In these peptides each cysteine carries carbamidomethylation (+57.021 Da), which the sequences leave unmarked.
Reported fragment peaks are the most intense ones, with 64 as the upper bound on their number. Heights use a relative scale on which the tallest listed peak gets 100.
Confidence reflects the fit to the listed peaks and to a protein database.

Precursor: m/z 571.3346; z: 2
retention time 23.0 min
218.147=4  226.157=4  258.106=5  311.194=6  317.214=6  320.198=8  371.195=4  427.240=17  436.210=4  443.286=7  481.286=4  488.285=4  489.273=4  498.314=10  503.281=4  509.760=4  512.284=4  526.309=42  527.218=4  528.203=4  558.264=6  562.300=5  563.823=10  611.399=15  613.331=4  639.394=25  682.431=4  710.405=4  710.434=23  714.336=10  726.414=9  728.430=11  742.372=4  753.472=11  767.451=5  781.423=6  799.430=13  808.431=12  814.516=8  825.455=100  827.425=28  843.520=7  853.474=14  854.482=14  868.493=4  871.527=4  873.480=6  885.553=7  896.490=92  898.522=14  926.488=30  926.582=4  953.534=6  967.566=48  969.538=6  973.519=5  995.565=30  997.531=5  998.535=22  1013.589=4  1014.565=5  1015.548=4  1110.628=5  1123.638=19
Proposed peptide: RGVNVLADAVK
Confidence in the match: 99%
Modified residues: none; Elemental formula: C49H88N16O15; Calculated monoisotopic mass: 1140.6615 Da; Precursor mass error: -6.0 ppm; Bond coverage: 7 of 10; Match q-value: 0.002; Protein match: Chaperonin GroEL (groEL, P0A6F7); Residues the ladder does not order: R1-N4
Fragment assignments:
ion	m/z
b8	825.455
b9	896.490
y10-H2O	967.566
b5	526.309
b10	995.565
b6	639.394
b7	710.434
b4	427.240
a6	611.399
b8-NH3	808.431
a5	498.314
b6^2+	320.198
b6-H2O^2+	311.194
y3	317.214
internal ADA	258.106
a9	868.493
y5	503.281
b10-H2O^2+	489.273
a7	682.431

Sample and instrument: Species in the dataset: Saccharomyces cerevisiae and Escherichia coli str. K-12 substr. W3110. Recorded for this sample: extract: newly synthesised protein eluate (amino acid-blocked streptavidin beads). Peptides were produced with trypsin as the protease. Spectra were acquired on Bruker Daltonics timsTOF series.